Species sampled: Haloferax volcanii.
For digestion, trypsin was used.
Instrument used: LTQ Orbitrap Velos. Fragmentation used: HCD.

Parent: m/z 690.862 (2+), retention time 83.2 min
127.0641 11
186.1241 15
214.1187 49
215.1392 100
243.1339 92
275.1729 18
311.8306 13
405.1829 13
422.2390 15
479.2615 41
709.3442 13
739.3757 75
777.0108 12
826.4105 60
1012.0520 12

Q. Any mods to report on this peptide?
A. No, none to report.

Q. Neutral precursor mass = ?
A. 1379.709 Da, from (m/z − 1.00728) × 2.

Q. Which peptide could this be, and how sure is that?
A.
- LEVNVSPYGFGAK	0.99

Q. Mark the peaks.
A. 275.1729 y3; 422.2390 y4; 479.2615 y5; 739.3757 y7; 826.4105 y8; 243.1339 b2; 215.1392 a2; 186.1241 internal-VN-CO; 214.1187 internal-VN

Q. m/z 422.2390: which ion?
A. The peak at m/z 422.2390 is assigned to y4, which represents the last 4 residues (FGAK), charge 1+.

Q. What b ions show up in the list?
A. b2.